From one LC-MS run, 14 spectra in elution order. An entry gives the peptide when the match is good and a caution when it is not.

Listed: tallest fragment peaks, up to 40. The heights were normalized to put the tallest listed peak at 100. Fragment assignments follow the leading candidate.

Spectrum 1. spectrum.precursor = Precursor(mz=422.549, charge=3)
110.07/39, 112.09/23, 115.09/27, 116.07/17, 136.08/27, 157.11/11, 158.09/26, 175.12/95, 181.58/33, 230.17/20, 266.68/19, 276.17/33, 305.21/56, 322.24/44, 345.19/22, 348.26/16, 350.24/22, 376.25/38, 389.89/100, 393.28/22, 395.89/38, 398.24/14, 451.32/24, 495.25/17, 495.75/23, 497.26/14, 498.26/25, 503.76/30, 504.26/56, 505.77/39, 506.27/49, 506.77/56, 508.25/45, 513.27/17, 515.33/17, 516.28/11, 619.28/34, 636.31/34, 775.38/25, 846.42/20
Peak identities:
  175.12 y1 +R
  276.17 y2 +T
  376.25 b1 +(tmtpro)-A
  266.68 b2^2 +R
  157.11 y1-18
  158.09 y1-17
  345.19 y3-98
  508.25 y4-98
  636.31 y5-98
  515.33 b2-17
  348.26 a1
  389.89 parent-98^3
  112.09 R-17 immonium
  136.08 Y immonium
  305.21 tag ion
Putative IDs:
1) (tmtpro)-ARQYS(ph)TR | 0.90
2) (tmtpro)-ARQYST(ph)R | 0.05
Modified residues: a TMTpro tag on the N-terminus and phosphorylation on S5 | Intensity explained: 44% | Precursor neutral mass: 1264.625 Da

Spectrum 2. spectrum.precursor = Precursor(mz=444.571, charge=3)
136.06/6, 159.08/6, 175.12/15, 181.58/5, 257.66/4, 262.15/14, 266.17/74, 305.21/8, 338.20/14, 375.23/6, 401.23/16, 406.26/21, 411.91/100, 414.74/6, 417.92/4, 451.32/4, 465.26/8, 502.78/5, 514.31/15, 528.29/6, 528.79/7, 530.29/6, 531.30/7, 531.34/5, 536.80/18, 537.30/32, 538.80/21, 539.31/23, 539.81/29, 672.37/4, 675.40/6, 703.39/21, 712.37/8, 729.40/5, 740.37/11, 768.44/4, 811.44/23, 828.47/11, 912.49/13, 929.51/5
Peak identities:
  175.12 y1 +R
  262.15 y2 +S
  531.34 y4 +IR
  266.17 y4^2
  406.26 b1 +(tmtpro)-T
  401.23 y3-17
  514.31 y4-17
  257.66 y4-17^2
  729.40 y6-98
  828.47 y7-98
  414.74 y7-98^2
  703.39 b4-98
  411.91 parent-98^3
  305.21 tag ion
Putative IDs:
1) (tmtpro)-TVS(ph)EIRSR | 0.99
Modified residues: a TMTpro tag on the N-terminus and phosphorylation on S3 | Intensity explained: 53% | Precursor neutral mass: 1330.691 Da

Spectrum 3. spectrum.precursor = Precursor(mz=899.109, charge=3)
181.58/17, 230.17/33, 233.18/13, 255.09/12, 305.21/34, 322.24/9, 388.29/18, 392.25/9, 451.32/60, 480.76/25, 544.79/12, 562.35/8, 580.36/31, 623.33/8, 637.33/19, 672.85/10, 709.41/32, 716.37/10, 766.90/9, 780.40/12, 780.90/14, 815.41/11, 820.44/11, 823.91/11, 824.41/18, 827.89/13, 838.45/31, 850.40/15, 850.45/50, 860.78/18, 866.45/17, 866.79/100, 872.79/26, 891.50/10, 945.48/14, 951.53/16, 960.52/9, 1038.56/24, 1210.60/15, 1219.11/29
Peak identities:
  451.32 y1 +K(tmtpro)
  580.36 y2 +E
  709.41 y3 +E
  838.45 y4 +E
  951.53 y5 +L
  1038.56 y6 +S
  392.25 b1 +(tmtpro)-S
  891.50 b5
  562.35 y2-18
  820.44 y4-18
  960.52 b6-98
  480.76 b6-98^2
  544.79 b7-98^2
  637.33 b9-98^2
  672.85 b10-98^2
  716.37 b11-98^2
  780.40 b12-98^2
  823.91 b13-98^2
  866.45 parent-98^3
  305.21 tag ion
  780.90 b12-98^2 13C
  824.41 b13-98^2 13C
Putative IDs:
1) (tmtpro)-SQRTNS(ph)QGQASQSLEEEK(tmtpro) | 0.98
Modified residues: a TMTpro tag on the N-terminus, phosphorylation on S6 and a TMTpro tag on K18 | Intensity explained: 51% | Precursor neutral mass: 2694.305 Da

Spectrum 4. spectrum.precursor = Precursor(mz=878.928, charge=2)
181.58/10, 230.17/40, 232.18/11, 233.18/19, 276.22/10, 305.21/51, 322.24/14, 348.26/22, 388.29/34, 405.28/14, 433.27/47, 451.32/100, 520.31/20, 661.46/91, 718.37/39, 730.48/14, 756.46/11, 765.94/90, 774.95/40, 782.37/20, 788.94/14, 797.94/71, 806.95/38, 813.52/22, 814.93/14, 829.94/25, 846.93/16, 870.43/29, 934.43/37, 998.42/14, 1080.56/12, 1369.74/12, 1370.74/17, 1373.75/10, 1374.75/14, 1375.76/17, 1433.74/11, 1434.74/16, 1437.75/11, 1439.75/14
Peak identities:
  451.32 y1 +K(tmtpro)
  661.46 y3 +PI
  433.27 b1 +(tmtpro)-Q
  520.31 b2 +S
  782.37 b4 +M(ox)D
  730.48 y4-98
  718.37 b4-64
  998.42 b6-98
  405.28 a1
  829.94 parent-98^2
  846.93 parent-64^2
  305.21 tag ion
Putative IDs:
1) (tmtpro)-QSM(ox)DM(ox)S(ph)PIK(tmtpro) | 0.99
Modified residues: a TMTpro tag on the N-terminus, oxidation on M3, oxidation on M5, phosphorylation on S6 and a TMTpro tag on K9 | Intensity explained: 40% | Precursor neutral mass: 1755.841 Da

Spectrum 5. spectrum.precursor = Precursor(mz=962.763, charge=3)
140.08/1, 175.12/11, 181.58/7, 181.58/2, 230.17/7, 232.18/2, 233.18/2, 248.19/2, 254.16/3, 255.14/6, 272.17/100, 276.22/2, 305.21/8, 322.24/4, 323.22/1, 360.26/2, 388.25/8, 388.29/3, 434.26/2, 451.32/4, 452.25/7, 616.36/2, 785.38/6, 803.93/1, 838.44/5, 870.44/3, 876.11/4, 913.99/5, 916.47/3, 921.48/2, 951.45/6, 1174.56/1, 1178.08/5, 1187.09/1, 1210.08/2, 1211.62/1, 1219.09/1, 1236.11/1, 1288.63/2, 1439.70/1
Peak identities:
  175.12 y1 +R
  272.17 y2 +P
  785.38 y7
  452.25 b1 +(tmtpro)-M(ox)
  254.16 y2-18
  255.14 y2-17
  951.45 y9-98
  916.47 b6-64
  1174.56 b8-64
  870.44 b10-98^2
  305.21 tag ion
Putative IDs:
1) (tmtpro)-M(ox)PTQSDEEK(tmtpro)S(ph)PS(ph)PTAEDPR | 0.50
2) (tmtpro)-M(ox)PTQS(ph)DEEK(tmtpro)SPS(ph)PTAEDPR | 0.20
3) (tmtpro)-M(ox)PT(ph)QSDEEK(tmtpro)SPS(ph)PTAEDPR | 0.15
4) something else | 0.15
Precursor neutral mass: 2885.267 Da

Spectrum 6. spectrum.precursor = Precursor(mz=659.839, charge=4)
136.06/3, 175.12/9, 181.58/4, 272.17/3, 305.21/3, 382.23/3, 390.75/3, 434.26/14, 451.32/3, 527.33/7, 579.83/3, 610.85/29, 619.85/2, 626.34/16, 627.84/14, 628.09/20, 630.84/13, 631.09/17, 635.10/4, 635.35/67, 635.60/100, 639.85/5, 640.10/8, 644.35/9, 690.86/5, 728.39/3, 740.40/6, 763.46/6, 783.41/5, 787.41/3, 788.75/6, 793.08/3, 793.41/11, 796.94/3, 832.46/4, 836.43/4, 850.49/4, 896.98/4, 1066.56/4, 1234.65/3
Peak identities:
  175.12 y1 +R
  527.33 y5
  390.75 y7^2 +PR
  626.34 y12^2
  690.86 y13^2 +E
  740.40 y14^2 +V
  796.94 y15^2 +L
  832.46 y16^2 +A
  896.98 y17^2 +E
  434.26 b1 +(tmtpro)-E
  763.46 y7-17
  382.23 y7-17^2
  850.49 y8-17
  1066.56 y10-17
  1234.65 y12-17
  579.83 b8-98^2
  644.35 b9-98^2
  728.39 b11-98^2
  836.43 b13-98^2
  635.35 parent-98^4
  305.21 tag ion
  635.60 parent-98^4 13C
Putative IDs:
1) (tmtpro)-ES(ph)SREALVEPASESPRPALAR | 0.50
2) (tmtpro)-ESS(ph)REALVEPASESPRPALAR | 0.50
Precursor neutral mass: 2635.327 Da

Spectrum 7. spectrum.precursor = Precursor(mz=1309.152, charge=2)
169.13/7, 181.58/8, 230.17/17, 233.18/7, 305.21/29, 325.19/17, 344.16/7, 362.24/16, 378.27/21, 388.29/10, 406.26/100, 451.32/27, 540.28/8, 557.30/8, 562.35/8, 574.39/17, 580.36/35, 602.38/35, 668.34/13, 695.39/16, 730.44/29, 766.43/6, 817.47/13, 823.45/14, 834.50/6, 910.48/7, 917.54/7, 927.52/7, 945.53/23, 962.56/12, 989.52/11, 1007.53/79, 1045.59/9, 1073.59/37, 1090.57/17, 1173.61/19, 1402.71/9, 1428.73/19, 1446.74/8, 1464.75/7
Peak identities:
  451.32 y1 +K(tmtpro)
  580.36 y2 +E
  695.39 y3 +D
  766.43 y4 +A
  823.45 y5 +G
  910.48 y6 +S
  1007.53 y7 +P
  406.26 b1 +(tmtpro)-T
  602.38 b3 +PV
  730.44 b4 +Q
  817.47 b5 +S
  945.53 b6 +Q
  1073.59 b7 +Q
  562.35 y2-18
  989.52 y7-18
  1090.57 y8-98
  1446.74 y12-98
  927.52 b6-18
  378.27 a1
  574.39 a3
  917.54 a6
  1045.59 a7
  325.19 int(PVQ)
  344.16 int(QSQ)
  540.28 int(PVQSQ)
  668.34 int(PVQSQQ)
  305.21 tag ion
Putative IDs:
1) (tmtpro)-TPVQSQQPSATT(ph)PSGADEK(tmtpro) | 0.90
Modified residues: a TMTpro tag on the N-terminus, phosphorylation on T12 and a TMTpro tag on K19 | Intensity explained: 81% | Precursor neutral mass: 2616.289 Da

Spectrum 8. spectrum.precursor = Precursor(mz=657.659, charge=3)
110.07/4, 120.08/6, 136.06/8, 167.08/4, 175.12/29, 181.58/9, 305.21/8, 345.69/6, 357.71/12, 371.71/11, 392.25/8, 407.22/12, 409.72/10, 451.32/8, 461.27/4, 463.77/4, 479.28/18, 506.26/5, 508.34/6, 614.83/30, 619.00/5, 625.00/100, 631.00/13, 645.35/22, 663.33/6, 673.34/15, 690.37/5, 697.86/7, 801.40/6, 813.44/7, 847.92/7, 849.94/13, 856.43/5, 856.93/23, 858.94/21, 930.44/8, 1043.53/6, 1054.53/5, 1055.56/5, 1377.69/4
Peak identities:
  175.12 y1 +R
  690.37 y5
  345.69 y5^2
  409.72 y6^2 +Q
  614.83 y10^2
  392.25 b1 +(tmtpro)-S
  479.28 b2 +S
  673.34 y5-17
  801.40 y6-17
  930.44 y7-17
  1043.53 y8-17
  697.86 y12-98^2
  461.27 b2-18
  645.35 b4-98
  813.44 b6-98
  1055.56 b8-98
  849.94 b13-98^2
  625.00 parent-98^3
  120.08 F immonium
  305.21 tag ion
Putative IDs:
1) (tmtpro)-SSPS(ph)PALEQPFRDR | 0.99
Modified residues: a TMTpro tag on the N-terminus and phosphorylation on S4 | Intensity explained: 64% | Precursor neutral mass: 1969.955 Da

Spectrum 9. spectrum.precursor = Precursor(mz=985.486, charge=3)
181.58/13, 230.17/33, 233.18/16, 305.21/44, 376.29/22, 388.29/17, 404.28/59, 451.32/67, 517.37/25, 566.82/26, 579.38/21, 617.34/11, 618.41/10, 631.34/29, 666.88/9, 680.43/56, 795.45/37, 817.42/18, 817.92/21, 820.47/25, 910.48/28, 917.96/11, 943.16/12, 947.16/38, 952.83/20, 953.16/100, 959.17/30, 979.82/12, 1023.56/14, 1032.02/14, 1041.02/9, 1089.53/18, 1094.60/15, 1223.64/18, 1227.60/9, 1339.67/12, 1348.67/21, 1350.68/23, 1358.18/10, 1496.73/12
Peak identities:
  451.32 y1 +K(tmtpro)
  579.38 y2 +Q
  680.43 y3 +T
  795.45 y4 +D
  910.48 y5 +D
  1023.56 y6 +L
  1094.60 y7 +A
  1223.64 y8 +E
  1496.73 y11 +GTD
  404.28 b1 +(tmtpro)-V
  517.37 b2 +I
  618.41 b3 +T
  820.47 b5 +SD
  566.82 b8-98^2
  631.34 b9-98^2
  817.42 b13-98^2
  376.29 a1
  952.83 parent-98^3
  979.82 parent-17^3
  305.21 tag ion
  817.92 b13-98^2 13C
Putative IDs:
1) (tmtpro)-VITSDRSS(ph)EVGTDEALDDTQK(tmtpro) | 0.65
2) (tmtpro)-VITSDRS(ph)SEVGTDEALDDTQK(tmtpro) | 0.35
Precursor neutral mass: 2953.436 Da

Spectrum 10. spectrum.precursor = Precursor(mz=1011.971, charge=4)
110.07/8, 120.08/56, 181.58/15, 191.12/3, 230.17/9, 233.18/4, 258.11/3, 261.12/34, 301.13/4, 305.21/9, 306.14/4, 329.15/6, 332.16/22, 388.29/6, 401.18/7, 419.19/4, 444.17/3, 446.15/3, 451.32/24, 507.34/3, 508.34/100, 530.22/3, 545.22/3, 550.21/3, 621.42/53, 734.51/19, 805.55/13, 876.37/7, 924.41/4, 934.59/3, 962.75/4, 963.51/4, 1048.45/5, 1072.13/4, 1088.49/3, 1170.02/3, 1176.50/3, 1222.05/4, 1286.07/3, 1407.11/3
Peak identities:
  451.32 y1 +K(tmtpro)
  508.34 y2 +G
  621.42 y3 +L
  734.51 y4 +L
  805.55 y5 +A
  934.59 y6 +E
  261.12 b2 +(ac)-AF
  332.16 b3 +A
  419.19 b4 +S
  876.37 b8
  1176.50 b10 +YH
  401.18 b4-18
  530.22 b5-18
  258.11 int(QE)
  301.13 int(YH)
  306.14 int(FAS)
  329.15 int(DNV)
  444.17 int(QEAD)
  446.15 int(SEDN)
  110.07 H immonium
  120.08 F immonium
  305.21 tag ion
Putative IDs:
1) (ac)-AFASEDNVYHSS(ph)NAVYRAPSNHQEADQEALLGK(tmtpro) | 0.25
2) (ac)-AFASEDNVYHS(ph)SNAVYRAPSNHQEADQEALLGK(tmtpro) | 0.25
3) (ac)-AFASEDNVYHSSNAVYRAPS(ph)NHQEADQEALLGK(tmtpro) | 0.25
4) (ac)-AFASEDNVYHSSNAVY(ph)RAPSNHQEADQEALLGK(tmtpro) | 0.10
Precursor neutral mass: 4043.855 Da

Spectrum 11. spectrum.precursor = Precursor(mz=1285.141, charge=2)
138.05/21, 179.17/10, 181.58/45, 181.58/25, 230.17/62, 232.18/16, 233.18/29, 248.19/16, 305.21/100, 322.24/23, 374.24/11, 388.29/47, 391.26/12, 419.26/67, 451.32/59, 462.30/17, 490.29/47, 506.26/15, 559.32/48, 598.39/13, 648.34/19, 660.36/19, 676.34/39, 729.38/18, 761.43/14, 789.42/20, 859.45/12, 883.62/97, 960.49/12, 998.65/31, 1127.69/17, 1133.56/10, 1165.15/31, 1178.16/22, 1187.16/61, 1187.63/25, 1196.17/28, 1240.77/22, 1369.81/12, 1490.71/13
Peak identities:
  451.32 y1 +K(tmtpro)
  883.62 y2 +K(tmtpro)
  998.65 y3 +D
  1127.69 y4 +E
  1240.77 y5 +L
  1369.81 y6 +E
  419.26 b1 +(tmtpro)-N
  490.29 b2 +A
  559.32 b3-98
  660.36 b4-98
  391.26 a1
  462.30 a2
  305.21 tag ion
Putative IDs:
1) (tmtpro)-NAS(ph)TS(ph)FQELEDK(tmtpro)K(tmtpro) | 0.80
2) (tmtpro)-NAST(ph)S(ph)FQELEDK(tmtpro)K(tmtpro) | 0.15
Precursor neutral mass: 2568.267 Da

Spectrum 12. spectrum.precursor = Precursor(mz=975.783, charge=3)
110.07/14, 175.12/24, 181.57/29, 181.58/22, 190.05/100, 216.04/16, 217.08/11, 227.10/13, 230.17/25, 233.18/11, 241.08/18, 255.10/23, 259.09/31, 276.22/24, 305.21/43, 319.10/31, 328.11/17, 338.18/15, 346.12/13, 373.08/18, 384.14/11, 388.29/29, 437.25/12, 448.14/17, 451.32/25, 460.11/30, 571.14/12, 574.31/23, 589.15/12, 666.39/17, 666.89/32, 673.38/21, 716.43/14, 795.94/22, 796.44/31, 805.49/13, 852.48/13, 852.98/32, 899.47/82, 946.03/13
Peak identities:
  175.12 y1 +R
  338.18 y2 +Y
  437.25 y3 +V
  574.31 y4 +H
  673.38 y5 +V
  899.47 y7 +PE
  666.39 y8^2 +K(tmtpro)
  795.94 y10^2 +C(cam)V
  852.48 y11^2 +L
  190.05 b1 +(ac)-M(ox)
  319.10 b2 +E
  448.14 b3 +E
  255.10 b2-64
  384.14 b3-64
  217.08 int(ES)
  227.10 int(PE)
  241.08 int(EE-18)
  259.09 int(EE)
  328.11 int(EES-18)
  346.12 int(EES)
  460.11 int(YES(ph))
  589.15 int(EYES(ph))
  805.49 int(LC(cam)VK(tmtpro))
  110.07 H immonium
  305.21 tag ion
  796.44 y10^2 13C
Putative IDs:
1) (ac)-M(ox)EESEYES(ph)VLC(cam)VK(tmtpro)PEVHVYR | 0.60
2) (ac)-M(ox)EES(ph)EYESVLC(cam)VK(tmtpro)PEVHVYR | 0.25
3) (ac)-M(ox)EESEY(ph)ESVLC(cam)VK(tmtpro)PEVHVYR | 0.15
Precursor neutral mass: 2924.327 Da

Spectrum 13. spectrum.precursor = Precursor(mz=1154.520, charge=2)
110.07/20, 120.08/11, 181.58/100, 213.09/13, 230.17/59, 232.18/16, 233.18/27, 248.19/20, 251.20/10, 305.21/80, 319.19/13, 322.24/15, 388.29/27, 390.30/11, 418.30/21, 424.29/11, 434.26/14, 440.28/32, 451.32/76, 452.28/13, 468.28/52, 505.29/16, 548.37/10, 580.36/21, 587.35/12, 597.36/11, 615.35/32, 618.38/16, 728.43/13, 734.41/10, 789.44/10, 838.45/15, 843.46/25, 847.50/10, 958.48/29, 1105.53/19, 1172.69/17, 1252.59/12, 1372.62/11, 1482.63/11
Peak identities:
  451.32 y1 +K(tmtpro)
  580.36 y2 +E
  838.45 y4 +EE
  468.28 b1 +(tmtpro)-Y
  615.35 b2 +F
  728.43 b3 +I
  843.46 b4 +D
  958.48 b5 +D
  1252.59 y8-98
  1482.63 y10-98
  1372.62 b9-98
  440.28 a1
  587.35 a2
  1105.53 parent-98^2
  120.08 F immonium
  305.21 tag ion
Putative IDs:
1) (tmtpro)-YFIDDTES(ph)DEEEK(tmtpro) | 0.65
2) (tmtpro)-YFIDDT(ph)ESDEEEK(tmtpro) | 0.30
Precursor neutral mass: 2307.025 Da

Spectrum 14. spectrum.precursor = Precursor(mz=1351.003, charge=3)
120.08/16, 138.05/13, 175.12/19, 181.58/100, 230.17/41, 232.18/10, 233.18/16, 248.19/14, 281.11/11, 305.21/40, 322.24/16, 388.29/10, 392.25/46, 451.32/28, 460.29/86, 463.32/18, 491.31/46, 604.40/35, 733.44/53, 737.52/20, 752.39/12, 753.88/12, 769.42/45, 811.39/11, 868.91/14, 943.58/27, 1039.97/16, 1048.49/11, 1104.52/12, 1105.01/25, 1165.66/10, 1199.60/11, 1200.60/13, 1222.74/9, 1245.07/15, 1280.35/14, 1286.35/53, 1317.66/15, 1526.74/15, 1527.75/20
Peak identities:
  175.12 y1 +R
  460.29 y4 +ALT
  769.42 y7 +PPD
  1199.60 y11
  1526.74 y14 +PTE
  392.25 b1 +(tmtpro)-S
  491.31 b2 +V
  604.40 b3 +I
  733.44 b4 +E
  943.58 b6 +PL
  752.39 y7-17
  1222.74 b9-98
  463.32 a2
  305.21 tag ion
  1200.60 y11 13C
  1527.75 y14 13C
Putative IDs:
1) (tmtpro)-SVIEPLPVT(ph)PTRDVATSPIS(ph)PTENNTTPPDALTR | 0.30
2) (tmtpro)-SVIEPLPVTPTRDVATS(ph)PIS(ph)PTENNTTPPDALTR | 0.20
3) (tmtpro)-SVIEPLPVT(ph)PTRDVATS(ph)PISPTENNTTPPDALTR | 0.20
4) something else | 0.30
Precursor neutral mass: 4049.987 Da

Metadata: Sample from Mus musculus. The study asks how the Parkinson's disease-linked LRRK2 G2019S variant, and a kinase-dead D1994A mutant, change LRRK2 substrate phosphorylation in mouse bone marrow-derived macrophages after lysosomal damage. Wild-type and mutant macrophages, untreated or treated with LLOMe, were compared by TMTpro 16-plex proteomics and phosphoproteomics with four replicates per condition. Recorded for this sample: material: bone marrow-derived macrophages. Cleaved with trypsin. Measured on Orbitrap Eclipse (HCD).